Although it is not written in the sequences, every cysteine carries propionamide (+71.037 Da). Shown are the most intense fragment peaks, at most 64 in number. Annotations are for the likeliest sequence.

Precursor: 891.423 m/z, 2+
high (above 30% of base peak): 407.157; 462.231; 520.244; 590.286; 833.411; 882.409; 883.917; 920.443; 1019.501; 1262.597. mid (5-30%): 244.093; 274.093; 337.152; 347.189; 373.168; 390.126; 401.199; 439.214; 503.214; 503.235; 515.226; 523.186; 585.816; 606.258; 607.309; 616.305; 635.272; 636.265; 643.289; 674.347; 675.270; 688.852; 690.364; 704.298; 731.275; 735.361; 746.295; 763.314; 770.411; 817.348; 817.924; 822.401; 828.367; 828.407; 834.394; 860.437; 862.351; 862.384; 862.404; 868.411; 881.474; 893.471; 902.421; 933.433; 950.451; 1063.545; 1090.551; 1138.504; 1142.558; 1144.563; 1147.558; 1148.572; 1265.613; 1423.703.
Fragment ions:
b_2: 244.093
b_3-NH3: 390.126
b_3: 407.157
y_4: 462.231
b_4-NH3: 503.214
b_4: 520.244
y_5: 590.286
b_5: 635.272
b_6-NH3: 675.270
b_7-NH3: 746.295
b_7: 763.314
y_8: 833.411
a_8: 834.394
b_8: 862.404
precursor-H2O++: 882.409
y_9-H2O: 902.421
y_9: 920.443
y_10: 1019.501
y_11: 1090.551
y_12: 1147.558
y_13: 1262.597
Likeliest peptide: QDYLN[+0.9840]GAVSGSVQATDR (0.98)
Modified residues: deamidation on N5
Formula: C73H116N22O30
Share of listed intensity explained: 55%
Organism: Homo sapiens
Observed mass: 1780.831 Da
Residues the ladder does not order: Q1-D2, G10-V12, A14-R17

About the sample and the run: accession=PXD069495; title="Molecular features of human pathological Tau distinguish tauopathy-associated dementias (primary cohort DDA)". Sample from Homo sapiens. The sample: material: cerebral cortex; clinical group: Alzheimer disease; extract: sarkosyl-insoluble fraction. Proteins were subjected to digestion with trypsin. Mass spectrometer used: timsTOF Pro.